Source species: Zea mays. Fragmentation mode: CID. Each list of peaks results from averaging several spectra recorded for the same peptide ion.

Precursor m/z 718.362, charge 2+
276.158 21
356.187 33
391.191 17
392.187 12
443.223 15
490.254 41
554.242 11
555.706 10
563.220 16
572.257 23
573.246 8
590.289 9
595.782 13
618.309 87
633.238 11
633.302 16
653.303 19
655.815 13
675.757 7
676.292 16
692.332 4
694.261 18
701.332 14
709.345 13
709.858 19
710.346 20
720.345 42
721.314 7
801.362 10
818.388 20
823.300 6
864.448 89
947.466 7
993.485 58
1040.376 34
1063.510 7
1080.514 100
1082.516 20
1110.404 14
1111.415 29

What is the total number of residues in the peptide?
It has 13 residues.

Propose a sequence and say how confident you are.
* LGGQSEFVQVDTR (confident)

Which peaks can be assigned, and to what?
y(2)	276.158
b(4)	356.187
y(3)	391.191
b(5)	443.223
y(4)	490.254
b(6)-H2O	554.242
b(6)	572.257
y(10)-H2O(2+)	595.782
y(5)	618.309
y(11)(2+)	633.302
y(12)-NH3(2+)	653.303
p-H2O(2+)	709.345
p-H2O(2+) 13C	709.858
b(8)-NH3	801.362
b(8)	818.388
y(7)	864.448
y(8)	993.485
y(9)-NH3	1063.510
y(9)	1080.514

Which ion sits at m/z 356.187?
m/z 356.187 is b(4): the first 4 residues (LGGQ), charge 1+.